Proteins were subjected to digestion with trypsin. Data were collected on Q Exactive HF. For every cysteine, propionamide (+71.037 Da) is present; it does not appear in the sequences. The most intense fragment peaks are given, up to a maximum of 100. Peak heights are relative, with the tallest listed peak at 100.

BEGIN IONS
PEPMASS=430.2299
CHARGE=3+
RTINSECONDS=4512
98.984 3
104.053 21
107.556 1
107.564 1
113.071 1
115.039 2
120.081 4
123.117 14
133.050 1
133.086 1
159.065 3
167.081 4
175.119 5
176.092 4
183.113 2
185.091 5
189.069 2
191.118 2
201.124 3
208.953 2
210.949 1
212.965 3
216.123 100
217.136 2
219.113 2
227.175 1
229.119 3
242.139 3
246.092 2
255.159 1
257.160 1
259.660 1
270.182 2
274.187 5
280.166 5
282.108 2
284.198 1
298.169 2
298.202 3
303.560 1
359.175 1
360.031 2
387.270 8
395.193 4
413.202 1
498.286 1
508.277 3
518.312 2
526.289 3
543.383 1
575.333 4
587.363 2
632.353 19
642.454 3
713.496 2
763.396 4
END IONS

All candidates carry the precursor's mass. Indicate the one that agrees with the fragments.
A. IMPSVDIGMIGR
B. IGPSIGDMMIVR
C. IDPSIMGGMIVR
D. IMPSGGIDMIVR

The answer is IDPSIMGGMIVR, option C. b and y ion matches: 1 for A, 5 for B, 11 for C and 5 for D.

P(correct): 99%
Interpreted peaks:
| m/z | ion |
|---|---|
| 104.053 | imm. M |
| 632.353 | y6 |
| 387.270 | y3 |
| 274.187 | y2 |
| 175.119 | y1 |
| 395.193 | b4-H2O |
| 763.396 | y7 |
| 575.333 | y5 |
| 526.289 | b5 |
| 229.119 | b2 |
| 508.277 | b5-H2O |
| 201.124 | a2 |
| 518.312 | y4 |
| 246.092 | MGG internal |
| 359.175 | IMGG internal |
| 413.202 | b4 |
| 257.160 | y2-NH3 |
| 259.660 | y4²⁺ |